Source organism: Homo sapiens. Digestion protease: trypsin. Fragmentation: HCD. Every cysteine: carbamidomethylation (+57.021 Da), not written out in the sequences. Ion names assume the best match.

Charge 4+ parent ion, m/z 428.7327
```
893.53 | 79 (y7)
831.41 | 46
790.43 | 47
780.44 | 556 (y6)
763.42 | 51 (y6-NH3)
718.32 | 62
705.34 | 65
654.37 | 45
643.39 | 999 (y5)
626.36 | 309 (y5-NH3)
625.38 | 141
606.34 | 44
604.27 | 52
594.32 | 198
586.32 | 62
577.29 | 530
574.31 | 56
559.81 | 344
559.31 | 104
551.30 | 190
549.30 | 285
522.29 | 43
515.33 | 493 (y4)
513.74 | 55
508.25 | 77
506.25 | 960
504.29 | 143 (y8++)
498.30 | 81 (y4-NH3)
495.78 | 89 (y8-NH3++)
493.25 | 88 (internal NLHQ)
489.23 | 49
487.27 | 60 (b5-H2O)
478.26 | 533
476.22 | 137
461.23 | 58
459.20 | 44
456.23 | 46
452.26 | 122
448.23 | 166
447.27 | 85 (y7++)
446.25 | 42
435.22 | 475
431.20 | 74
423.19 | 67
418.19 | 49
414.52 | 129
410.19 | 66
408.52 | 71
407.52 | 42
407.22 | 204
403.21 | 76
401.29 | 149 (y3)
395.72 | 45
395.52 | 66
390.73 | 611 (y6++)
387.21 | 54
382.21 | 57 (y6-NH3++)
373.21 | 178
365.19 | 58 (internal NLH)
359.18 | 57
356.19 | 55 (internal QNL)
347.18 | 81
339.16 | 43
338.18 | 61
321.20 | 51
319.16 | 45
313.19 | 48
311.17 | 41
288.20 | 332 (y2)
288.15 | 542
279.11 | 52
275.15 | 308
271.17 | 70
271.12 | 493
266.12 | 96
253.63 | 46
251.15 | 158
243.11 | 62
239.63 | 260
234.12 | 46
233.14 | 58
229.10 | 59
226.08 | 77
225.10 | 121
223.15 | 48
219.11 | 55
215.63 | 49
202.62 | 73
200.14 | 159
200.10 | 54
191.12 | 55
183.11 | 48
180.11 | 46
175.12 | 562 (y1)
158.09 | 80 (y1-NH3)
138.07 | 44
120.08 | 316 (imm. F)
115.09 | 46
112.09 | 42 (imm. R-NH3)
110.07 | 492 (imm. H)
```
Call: ASKFAAQ[Deamidated]NLHQNLIR
Conf.: high, 90%
PTMs: deamidation on Q7; Calculated monoisotopic mass: 1710.9166 Da; Precursor mass error: -8.7 ppm; Cleavages seen: 8 of 14; From protein: Integrin-linked kinase-associated serine/threonine phosphatase 2C (ILKAP, Q9H0C8); Location: 159-173; Organism: Homo sapiens; Measured neutral mass: 1710.902 Da; Order taken from the database: A1-Q7